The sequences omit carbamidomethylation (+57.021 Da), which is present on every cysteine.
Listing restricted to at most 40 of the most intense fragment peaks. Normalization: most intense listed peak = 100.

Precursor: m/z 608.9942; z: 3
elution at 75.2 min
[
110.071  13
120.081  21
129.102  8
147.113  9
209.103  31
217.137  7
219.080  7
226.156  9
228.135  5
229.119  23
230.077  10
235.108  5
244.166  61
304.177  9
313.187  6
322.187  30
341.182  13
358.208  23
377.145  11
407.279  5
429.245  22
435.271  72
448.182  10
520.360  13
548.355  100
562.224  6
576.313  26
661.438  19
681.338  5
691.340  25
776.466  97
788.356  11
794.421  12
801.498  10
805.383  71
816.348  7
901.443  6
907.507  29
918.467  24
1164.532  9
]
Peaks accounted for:
mz,ion
147.113,y1+ +K
244.166,y2+ +P
358.208,y3+ +N
429.245,y4+ +A
576.313,y5+ +F
691.340,y6+ +D
805.383,y7+ +N
918.467,y8+ +L
1164.532,y10+ +DM
209.103,b2+ +HA
322.187,b3+ +I
435.271,b4+ +L
548.355,b5+ +I
661.438,b6+ +I
776.466,b7+ +D
907.507,b8+ +M
129.102,y1-H2O+
226.156,y2-H2O+
341.182,y3-NH3+
788.356,y7-NH3+
901.443,y8-NH3+
304.177,b3-H2O+
407.279,a4+
520.360,a5+
228.135,int LN
229.119,int ID
230.077,int ND
377.145,int NDF
448.182,int NDFA
110.071,imm. H
120.081,imm. F
Candidate sequences:
1) HAILIIDMLNDFANPK | 0.99
Modified residues: none
Monoisotopic mass: 1823.9604 Da
Matched intensity: 93%
Cleavages seen: 14 of 15
Precursor neutral mass: 1823.961 Da

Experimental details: The protease used was trypsin. Setup: Orbitrap Exploris 480, HCD.